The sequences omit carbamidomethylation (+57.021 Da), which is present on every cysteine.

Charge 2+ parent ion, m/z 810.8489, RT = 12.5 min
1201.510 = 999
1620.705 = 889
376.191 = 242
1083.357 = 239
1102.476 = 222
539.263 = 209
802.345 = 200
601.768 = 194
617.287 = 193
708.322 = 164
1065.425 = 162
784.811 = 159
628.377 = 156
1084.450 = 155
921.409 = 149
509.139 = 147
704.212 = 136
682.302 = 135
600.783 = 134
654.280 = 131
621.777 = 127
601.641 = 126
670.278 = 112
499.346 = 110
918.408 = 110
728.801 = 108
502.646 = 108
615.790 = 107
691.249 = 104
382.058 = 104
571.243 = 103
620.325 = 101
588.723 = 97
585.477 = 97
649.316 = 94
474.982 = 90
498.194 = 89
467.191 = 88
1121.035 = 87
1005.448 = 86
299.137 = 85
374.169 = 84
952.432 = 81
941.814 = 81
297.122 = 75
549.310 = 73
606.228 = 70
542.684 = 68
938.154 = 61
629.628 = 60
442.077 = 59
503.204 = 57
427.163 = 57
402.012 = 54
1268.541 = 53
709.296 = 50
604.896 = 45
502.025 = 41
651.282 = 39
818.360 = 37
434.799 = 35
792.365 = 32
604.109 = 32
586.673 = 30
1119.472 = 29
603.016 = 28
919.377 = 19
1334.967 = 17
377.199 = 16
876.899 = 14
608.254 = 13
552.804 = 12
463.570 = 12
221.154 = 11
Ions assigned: 376.19 y3 | 539.26 y4 | 802.35 parent-NH3²⁺ | 1065.43 b10-NH3 | 654.28 y5 | 918.41 y7 | 299.14 b3-H2O | 374.17 b4 | 1119.47 y9
Proposed peptides:
  STQGQNSTYDYSNR, probability 90%
Mods: none | Chemical formula: C65H97N21O28 | Monoisotopic mass: 1619.6812 Da | Intensity explained: 15% | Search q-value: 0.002 | From protein: Vitellogenin II (SAMN05444388_102518, A0A1M5JG88) | Protein positions: 270-283 | Protein's organism: Flavobacterium johnsoniae | Cleavage: one end was not made by the enzyme

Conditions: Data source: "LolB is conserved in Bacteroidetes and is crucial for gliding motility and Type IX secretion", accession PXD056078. The sample material stems from Flavobacterium johnsoniae. Digestion enzyme: trypsin. MS used: timsTOF Pro.